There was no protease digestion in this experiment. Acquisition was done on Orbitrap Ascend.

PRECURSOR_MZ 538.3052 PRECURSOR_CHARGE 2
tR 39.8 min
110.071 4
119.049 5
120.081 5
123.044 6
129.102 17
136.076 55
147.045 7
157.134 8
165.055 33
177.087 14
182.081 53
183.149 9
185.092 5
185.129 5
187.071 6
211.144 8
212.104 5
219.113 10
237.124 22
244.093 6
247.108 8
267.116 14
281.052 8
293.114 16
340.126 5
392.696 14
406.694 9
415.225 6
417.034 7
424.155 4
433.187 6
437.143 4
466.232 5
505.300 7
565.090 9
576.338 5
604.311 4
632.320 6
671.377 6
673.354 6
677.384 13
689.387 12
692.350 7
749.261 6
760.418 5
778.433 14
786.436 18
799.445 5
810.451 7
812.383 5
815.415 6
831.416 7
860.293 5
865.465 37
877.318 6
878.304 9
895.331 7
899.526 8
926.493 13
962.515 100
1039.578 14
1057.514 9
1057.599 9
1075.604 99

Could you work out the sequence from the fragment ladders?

The precursor ion (m/z 538.3052, charge 2+) has a neutral mass of 1074.596 Da.

Take water plus a proton (19.018) as the start and read the y series from the C-terminus:
y2 177.087: +158.069 = a gap that fits A + S, or G + T (order open)
y ion 505.300: +328.213 = an open gap
y ion 576.338: +71.038 = A
y ion 677.384: +101.046 = T
y ion 778.433: +101.049 = T
y ion 865.465: +87.032 = S
y ion 962.515: +97.050 = P
Gap from the last y ion to MH+: 113.09 = L/I

b series, read from the N-terminus, starting from a proton (1.007):
b2 211.144: +210.137 = a gap that fits L/I + P (order open)
b ion 786.436: +575.292 = an open gap
b ion 899.526: +113.090 = L/I
Step from the last b ion to MH+ less water: 158.07 = a gap that fits A + S, or G + T (order open)

Joining the ladders at b 786.436 and y 505.300: 215.13 = a gap that fits K + S (order open)

Together the steps give LPSTTA[215.13 Da]L[158.069 Da], with each open stretch written as its mass. I and L are not distinguished.

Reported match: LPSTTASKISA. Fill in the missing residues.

SK weighs 215.127, for the gap of 215.13.
SA weighs 158.069, for the gap of 158.069.
Its calculated mass is 1074.592 Da, and the precursor gives 1074.596.

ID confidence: 99%
Interpreted peaks: 177.09 is y2 +SA; 505.30 is y5 +SKI; 576.34 is y6 +A; 677.38 is y7 +T; 778.43 is y8 +T; 865.47 is y9 +S; 962.52 is y10 +P; 211.14 is b2 +LP; 786.44 is b8; 899.53 is b9 +I; 760.42 is y8-18; 183.15 is a2; 1075.60 is prec